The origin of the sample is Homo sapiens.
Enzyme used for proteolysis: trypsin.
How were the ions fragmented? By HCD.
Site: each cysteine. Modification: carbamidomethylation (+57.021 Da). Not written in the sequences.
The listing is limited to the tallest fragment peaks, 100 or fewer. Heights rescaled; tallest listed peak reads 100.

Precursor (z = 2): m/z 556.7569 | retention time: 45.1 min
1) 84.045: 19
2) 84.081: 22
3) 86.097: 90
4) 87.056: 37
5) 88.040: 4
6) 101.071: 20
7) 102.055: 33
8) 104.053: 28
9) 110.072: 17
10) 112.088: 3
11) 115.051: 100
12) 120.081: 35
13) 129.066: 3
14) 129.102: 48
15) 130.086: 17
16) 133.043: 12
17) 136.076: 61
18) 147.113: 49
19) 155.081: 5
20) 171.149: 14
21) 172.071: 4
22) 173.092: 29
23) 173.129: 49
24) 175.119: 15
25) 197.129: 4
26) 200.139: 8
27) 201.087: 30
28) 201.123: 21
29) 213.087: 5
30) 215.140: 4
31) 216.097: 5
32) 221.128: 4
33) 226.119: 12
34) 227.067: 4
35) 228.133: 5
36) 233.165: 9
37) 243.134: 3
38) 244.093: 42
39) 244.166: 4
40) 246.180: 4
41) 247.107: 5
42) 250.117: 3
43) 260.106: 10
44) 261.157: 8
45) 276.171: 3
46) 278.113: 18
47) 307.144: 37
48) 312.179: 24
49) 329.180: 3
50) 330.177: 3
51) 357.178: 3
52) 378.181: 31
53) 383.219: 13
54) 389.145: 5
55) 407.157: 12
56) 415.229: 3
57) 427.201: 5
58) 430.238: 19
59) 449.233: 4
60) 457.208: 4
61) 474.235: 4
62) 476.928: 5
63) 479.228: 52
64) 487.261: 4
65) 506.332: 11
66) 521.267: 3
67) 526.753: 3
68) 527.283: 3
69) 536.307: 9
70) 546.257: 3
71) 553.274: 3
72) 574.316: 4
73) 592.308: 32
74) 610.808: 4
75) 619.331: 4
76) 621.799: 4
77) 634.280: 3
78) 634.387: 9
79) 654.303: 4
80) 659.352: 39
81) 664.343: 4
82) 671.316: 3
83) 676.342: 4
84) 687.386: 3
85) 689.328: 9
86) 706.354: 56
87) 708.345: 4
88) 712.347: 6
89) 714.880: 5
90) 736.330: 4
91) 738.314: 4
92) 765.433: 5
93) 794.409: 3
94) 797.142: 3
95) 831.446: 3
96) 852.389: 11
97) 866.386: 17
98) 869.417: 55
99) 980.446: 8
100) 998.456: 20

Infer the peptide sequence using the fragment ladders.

Precursor neutral mass is 1111.499 Da (m/z 556.7569, charge state 2+).

The y ladder begins at 19.018 (water plus a proton) and is read from the C-terminus:
y1 147.113: +128.095 = K
y2 307.144: +160.031 = C(+57.02)
y3 378.181: +71.037 = A
y4 479.228: +101.047 = T
y5 592.308: +113.080 = L/I
y6 706.354: +114.046 = N
y7 869.417: +163.063 = Y
y8 998.456: +129.039 = E
From the final y ion to the full peptide (MH+): 114.05 = possibly N, or G + G

b ladder from the N-terminus, baseline proton = 1.007:
b? 115.051: +114.044 = possibly N, or G + G
b? 244.093: +129.042 = E
b? 407.157: +163.064 = Y
b? 634.280: +227.123 = tentatively A + R, or L/I + N, or Q + V, order unknown

Partial sequence: <114.044>EYNLTACK. I and L are not distinguished.

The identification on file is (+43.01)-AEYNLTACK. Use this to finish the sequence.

114.044 = (+43.01)-A (calculated 114.043)
Its calculated mass is 1111.497 Da, and the precursor gives 1111.499.

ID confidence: very strong
Explained peaks: {"b(1)": 115.051, "imm L/I": 86.097, "imm Y": 136.076, "y(6)": 706.354, "y(7)": 869.417, "y(4)": 479.228, "y(1)": 147.113, "y(1)-H2O": 129.102, "b(2)": 244.093, "y(2)": 307.144, "a(1)": 87.056, "imm E": 102.055, "y(5)": 592.308, "y(3)": 378.181, "int. TA": 173.092, "imm K-NH3": 84.081, "y(8)": 998.456, "imm E-H2O": 84.045, "int. YN": 278.113, "y(1)-NH3": 130.086, "imm C(cam)": 133.043, "b(3)": 407.157, "y(7)-NH3": 852.389, "y(6)-NH3": 689.328, "y(8)-H2O": 980.446, "int. NL-CO": 200.139, "b(3)-H2O": 389.145, "a(2)": 216.097, "int. TA-H2O": 155.081, "int. NL": 228.133, "int. LT-H2O": 197.129, "int. LT": 215.140, "int. NLT": 329.180, "int. YN-CO": 250.117, "b(5)": 634.280}